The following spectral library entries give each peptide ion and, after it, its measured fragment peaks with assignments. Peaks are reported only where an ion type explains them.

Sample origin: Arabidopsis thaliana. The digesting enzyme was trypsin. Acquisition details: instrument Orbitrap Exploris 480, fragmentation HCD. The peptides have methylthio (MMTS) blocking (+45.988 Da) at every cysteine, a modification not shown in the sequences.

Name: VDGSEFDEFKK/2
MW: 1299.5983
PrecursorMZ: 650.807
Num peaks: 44
120.0811 11 imm F
127.0505 6 int GS-H2O
129.1026 48 y1-H2O+
130.0866 17 y1-NH3+
145.0611 11 int GS
147.1132 28 y1+
173.0562 8 int DG
187.1082 58 a2+
199.0718 7 int SE-H2O
215.1033 68 b2+
217.0827 9 int SE
242.0779 10 int DGS-H2O
245.0774 7 int DE
256.0936 9 int GSE-H2O
257.1979 5 y2-H2O+
260.0886 9 int DGS
272.1249 20 b3+
274.1040 6 int GSE
275.2085 26 y2+
276.1714 17 int FK
341.1463 8 b4-H2O+
359.1577 5 b4+
389.1298 7 int DGSE
392.1461 18 int EFD
422.2773 29 y3+
462.7277 10 y7-H2O++
515.2496 11 y8++
533.3098 7 y4-H2O+
534.7551 7 y9-H2O++
539.2145 6 int FDEF
543.7599 32 y9++
551.3203 30 y4+
592.2684 10 y10-H2O++
601.2737 33 y10++
641.8021 7 precursor-H2O++
666.3474 33 y5+
813.4161 69 y6+
924.4481 11 y7-H2O+
942.4592 43 y7+
1029.4916 24 y8+
1068.5032 9 y9-H2O+
1086.5129 100 y9+
1183.5293 18 y10-H2O+
1201.5400 98 y10+
P(correct): 99%

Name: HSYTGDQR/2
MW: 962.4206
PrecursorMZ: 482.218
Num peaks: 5
225.0992 49 b2+
303.1785 76 y2+
576.2742 19 y5+
739.3362 56 y6+
826.3707 100 y7+
P(correct): 98%